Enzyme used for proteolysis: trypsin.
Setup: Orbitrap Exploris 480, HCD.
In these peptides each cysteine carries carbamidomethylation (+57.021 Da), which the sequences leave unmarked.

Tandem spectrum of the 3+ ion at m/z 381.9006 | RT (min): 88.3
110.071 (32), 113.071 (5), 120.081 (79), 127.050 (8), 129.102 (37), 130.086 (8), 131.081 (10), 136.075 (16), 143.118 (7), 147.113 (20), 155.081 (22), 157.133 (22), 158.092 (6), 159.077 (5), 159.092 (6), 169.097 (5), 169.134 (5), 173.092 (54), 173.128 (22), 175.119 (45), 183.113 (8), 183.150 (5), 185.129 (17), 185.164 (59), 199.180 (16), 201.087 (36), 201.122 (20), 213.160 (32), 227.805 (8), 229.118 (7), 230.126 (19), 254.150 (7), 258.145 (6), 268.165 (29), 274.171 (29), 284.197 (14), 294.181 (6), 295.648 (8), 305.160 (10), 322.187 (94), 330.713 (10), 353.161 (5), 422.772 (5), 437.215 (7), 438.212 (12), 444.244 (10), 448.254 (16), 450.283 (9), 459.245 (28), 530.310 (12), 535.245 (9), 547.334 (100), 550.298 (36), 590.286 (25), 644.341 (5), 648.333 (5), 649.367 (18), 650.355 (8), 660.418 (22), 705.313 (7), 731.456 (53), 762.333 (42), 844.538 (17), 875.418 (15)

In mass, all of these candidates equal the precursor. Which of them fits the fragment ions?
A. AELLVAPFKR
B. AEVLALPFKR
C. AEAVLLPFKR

Result: B, AEVLALPFKR. A count of matched b and y ions gives 5 for A, 10 for B and 7 for C.

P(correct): 95%
Fragment annotation: 120.081 [immonium F], 158.092 [y1-NH3], 173.092 [a2], 175.119 [y1], 201.087 [b2], 274.171 [y4++], 284.197 [int. VLA], 330.713 [y5++], 422.772 [y7++], 450.283 [y3], 530.310 [y4-NH3], 547.334 [y4], 660.418 [y5], 731.456 [y6], 844.538 [y7]
Probable second peptide in the scan: ASLLGDMHFR, charge 3, m/z 382.86; its peaks: 159.077 [b2], 322.187 [y2], 459.245 [y3], 590.286 [y4], 705.313 [y5], 762.333 [y6], 875.418 [y7]